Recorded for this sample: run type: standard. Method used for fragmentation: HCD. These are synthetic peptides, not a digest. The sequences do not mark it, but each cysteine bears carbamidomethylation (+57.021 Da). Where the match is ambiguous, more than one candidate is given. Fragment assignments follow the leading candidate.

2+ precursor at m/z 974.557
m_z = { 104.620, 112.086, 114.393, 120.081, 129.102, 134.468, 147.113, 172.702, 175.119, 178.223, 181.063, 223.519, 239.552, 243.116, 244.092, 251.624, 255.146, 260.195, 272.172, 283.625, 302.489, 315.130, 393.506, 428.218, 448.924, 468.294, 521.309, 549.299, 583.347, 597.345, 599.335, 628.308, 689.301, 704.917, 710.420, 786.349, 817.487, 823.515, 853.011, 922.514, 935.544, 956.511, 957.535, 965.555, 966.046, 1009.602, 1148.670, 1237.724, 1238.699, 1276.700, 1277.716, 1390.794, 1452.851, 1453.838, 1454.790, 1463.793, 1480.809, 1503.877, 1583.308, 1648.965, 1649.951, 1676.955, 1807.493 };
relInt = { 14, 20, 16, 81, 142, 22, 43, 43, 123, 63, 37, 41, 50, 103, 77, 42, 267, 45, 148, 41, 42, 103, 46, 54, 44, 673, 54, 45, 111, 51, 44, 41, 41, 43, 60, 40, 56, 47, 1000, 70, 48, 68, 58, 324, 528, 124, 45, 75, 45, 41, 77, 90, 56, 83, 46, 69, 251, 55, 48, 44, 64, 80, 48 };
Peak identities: 175.12 y1 +R, 272.17 y2 +P, 468.29 y4 +PV, 597.35 y5 +E, 710.42 y6 +L, 823.52 y7 +I, 1009.60 y8 +W, 583.35 y9(2+) +R, 817.49 y13(2+), 853.01 y14(2+) +A, 244.09 b2 +QD, 315.13 b3 +A, 428.22 b4 +L, 1238.70 b10, 1480.81 b12 +LE, 1676.96 b14 +PV, 255.15 y2-17, 1148.67 y9-17, 1276.70 y10-18, 1277.72 y10-17, 1390.79 y11-17, 1503.88 y12-17, 922.51 b8-17, 1463.79 b12-17, 965.56 precursor-18(2+), 966.05 precursor-17(2+), 112.09 immonium R-17
Best match: QDALLLERWILEPVPR
Probability: 99%
Lower-ranked matches: none
Modified residues: none | Formula: C90H146N24O24 | Calculated monoisotopic mass: 1947.0942 Da | Cleavages seen: 11 of 15 | Residues the ladder does not order: Q1-D2, L5-E7, P13-V14